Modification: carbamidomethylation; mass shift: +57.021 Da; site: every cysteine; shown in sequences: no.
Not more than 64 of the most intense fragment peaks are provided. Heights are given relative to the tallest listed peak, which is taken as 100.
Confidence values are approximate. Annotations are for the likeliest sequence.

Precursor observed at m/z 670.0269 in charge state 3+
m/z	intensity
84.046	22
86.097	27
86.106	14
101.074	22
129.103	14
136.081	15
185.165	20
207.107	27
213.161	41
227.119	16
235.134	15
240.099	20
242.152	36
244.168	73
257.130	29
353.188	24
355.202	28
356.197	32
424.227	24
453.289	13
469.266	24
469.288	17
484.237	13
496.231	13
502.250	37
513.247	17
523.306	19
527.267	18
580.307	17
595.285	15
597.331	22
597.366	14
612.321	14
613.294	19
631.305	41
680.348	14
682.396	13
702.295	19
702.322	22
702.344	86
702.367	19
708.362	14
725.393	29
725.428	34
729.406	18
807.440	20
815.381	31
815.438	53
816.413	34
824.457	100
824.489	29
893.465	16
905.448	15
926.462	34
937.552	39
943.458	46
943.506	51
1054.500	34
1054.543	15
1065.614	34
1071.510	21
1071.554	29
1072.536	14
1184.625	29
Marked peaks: 84.046 (E-18 immonium), 86.097 (L/I immonium), 129.103 (y1-18), 185.165 (a2), 213.161 (b2), 242.152 (LQ internal), 244.168 (y2), 355.202 (y3-18), 484.237 (y4-18), 502.250 (y4), 527.267 (y9-18(2+)), 580.307 (b6-17), 597.331 (b6), 613.294 (y5-18), 631.305 (y5), 702.322 (y6), 708.362 (b7-17), 725.393 (b7), 807.440 (b8-17), 824.457 (b8), 926.462 (y8-17), 937.552 (b9), 943.458 (y8), 1054.500 (y9-17), 1065.614 (b10), 1184.625 (y10)
Best candidate: LVAGQQQVLQQLAEEEPK
Confidence in the match: 99%
Mods: none | Error: -2.4 ppm | Share of listed intensity explained: 48% | Bond coverage: 10 of 17 | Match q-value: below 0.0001 | From protein: 1-phosphatidylinositol 4,5-bisphosphate phosphodiesterase beta-3 (PLCB3, Q01970) | Protein positions: 1150-1167 | Protein's organism: Homo sapiens | Observed mass: 2007.059 Da | Residues the ladder does not order: L1-V2, A3-Q6, Q11-L12, P17-K18

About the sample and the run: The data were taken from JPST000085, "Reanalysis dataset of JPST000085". Derived from Homo sapiens. Sample details: strain: 585A1 induced pluripotent stem cell line; material: cells. The digest was prepared with trypsin. The instrument was TripleTOF 5600.